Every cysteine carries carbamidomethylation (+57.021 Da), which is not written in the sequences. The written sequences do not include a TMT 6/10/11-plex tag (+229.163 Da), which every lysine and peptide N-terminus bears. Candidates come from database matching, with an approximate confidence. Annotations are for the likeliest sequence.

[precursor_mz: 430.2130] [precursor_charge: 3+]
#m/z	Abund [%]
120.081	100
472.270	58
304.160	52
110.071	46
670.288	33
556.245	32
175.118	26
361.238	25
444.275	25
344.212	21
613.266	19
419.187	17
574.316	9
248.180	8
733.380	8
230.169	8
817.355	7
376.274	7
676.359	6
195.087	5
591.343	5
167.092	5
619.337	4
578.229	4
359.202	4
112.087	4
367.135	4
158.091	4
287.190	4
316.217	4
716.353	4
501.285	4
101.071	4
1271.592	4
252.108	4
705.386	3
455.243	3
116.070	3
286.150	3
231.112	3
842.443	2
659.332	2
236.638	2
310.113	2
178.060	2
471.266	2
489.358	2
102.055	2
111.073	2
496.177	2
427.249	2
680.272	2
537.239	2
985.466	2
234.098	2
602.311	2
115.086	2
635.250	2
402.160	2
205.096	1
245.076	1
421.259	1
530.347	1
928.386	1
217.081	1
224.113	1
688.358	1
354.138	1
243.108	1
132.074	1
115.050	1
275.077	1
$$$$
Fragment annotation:
mz,ion
101.071,imm Q
102.055,imm E
110.071,imm H
111.073,imm H isotope
112.087,imm R-NH3
115.050,GG internal
120.081,imm F
158.091,y1-NH3
167.092,GH-CO internal
175.118,y1
195.087,GH internal
205.096,FG internal
217.081,DE-CO internal
230.169,intact tag
245.076,DE internal
252.108,GGH internal
286.150,y2-H2O
287.190,b1
304.160,y2
310.113,GHD internal
316.217,a2
344.212,b2
367.135,GGHD internal
402.160,y3-NH3
419.187,y3
444.275,a3
455.243,b3-NH3
472.270,b3
556.245,y4
591.343,a4
602.311,b4-NH3
613.266,y5
619.337,b4
659.332,b5-NH3
670.288,y6
676.359,b5
705.386,a6
716.353,b6-NH3
733.380,b6
817.355,y7
928.386,y8-NH3
985.466,b8
Best candidate: GGQFGGHDER
Probability: 99%
Next best: none close
Mass error: +1.0 ppm
Matched intensity: 84%
Bonds covered: 9 of 9
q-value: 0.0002
Source protein: AAA+ ATPase domain-containing protein (NEMVEDRAFT_v1g107005, A7S706)
Residues: 257-266
Protein's organism: Nematostella vectensis
Measured neutral mass: 1287.617 Da

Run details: The sample was taken from Nematostella vectensis. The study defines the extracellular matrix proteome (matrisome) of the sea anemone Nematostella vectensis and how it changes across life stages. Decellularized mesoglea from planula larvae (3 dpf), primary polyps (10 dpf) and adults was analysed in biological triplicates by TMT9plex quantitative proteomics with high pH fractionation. The sample: material: decellularized mesoglea (extracellular matrix). Proteins were cut into peptides with trypsin. Instrument for these spectra: Q Exactive.